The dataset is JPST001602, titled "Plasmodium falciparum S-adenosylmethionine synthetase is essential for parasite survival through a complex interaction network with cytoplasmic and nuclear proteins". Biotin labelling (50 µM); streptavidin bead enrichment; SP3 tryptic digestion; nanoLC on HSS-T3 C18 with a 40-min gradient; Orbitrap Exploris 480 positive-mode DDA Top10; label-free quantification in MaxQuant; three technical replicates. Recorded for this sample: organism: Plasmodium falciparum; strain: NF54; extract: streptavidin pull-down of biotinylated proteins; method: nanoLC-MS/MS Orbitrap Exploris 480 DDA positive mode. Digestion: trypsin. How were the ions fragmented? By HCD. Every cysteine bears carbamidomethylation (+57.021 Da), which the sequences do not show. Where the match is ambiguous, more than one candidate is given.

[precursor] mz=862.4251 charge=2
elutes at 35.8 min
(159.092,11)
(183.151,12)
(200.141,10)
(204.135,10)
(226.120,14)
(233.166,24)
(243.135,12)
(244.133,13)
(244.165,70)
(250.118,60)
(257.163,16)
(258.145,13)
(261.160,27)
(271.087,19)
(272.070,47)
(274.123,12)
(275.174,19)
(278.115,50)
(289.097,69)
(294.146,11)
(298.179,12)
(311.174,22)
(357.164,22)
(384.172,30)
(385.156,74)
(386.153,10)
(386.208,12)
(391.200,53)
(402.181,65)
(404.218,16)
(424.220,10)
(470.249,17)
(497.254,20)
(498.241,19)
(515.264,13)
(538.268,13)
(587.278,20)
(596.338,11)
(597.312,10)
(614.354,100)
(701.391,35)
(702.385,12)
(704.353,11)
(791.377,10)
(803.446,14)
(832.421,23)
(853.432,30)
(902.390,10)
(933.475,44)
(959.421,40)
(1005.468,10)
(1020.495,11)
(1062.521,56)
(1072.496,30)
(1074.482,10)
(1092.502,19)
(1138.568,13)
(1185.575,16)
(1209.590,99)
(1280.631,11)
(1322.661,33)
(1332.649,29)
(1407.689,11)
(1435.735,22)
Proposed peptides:
1) QCLIFETMSPLEQK, almost certain, 99%
Mass error: +2.1 ppm | Observed mass: 1722.836 Da
Peak annotations: 233.166 internal IF-CO; 243.135 internal LE; 257.163 y2-H2O; 258.145 y2-NH3; 261.160 internal IF; 271.087 b2-H2O; 272.070 b2-NH3; 274.123 internal CL; 275.174 y2; 289.097 b2; 298.179 internal SPL; 384.172 b3-H2O; 385.156 b3-NH3; 386.208 y3-H2O; 402.181 b3; 404.218 y3; 497.254 b4-H2O; 498.241 b4-NH3; 515.264 b4; 596.338 y5-H2O; 597.312 y5-NH3; 614.354 y5; 701.391 y6; 791.377 b6; 832.421 y7; 853.432 parent-H2O²⁺; 933.475 y8; 1005.468 b8-H2O; 1062.521 y9; 1092.502 b9-H2O; 1209.590 y10; 1322.661 y11; 1435.735 y12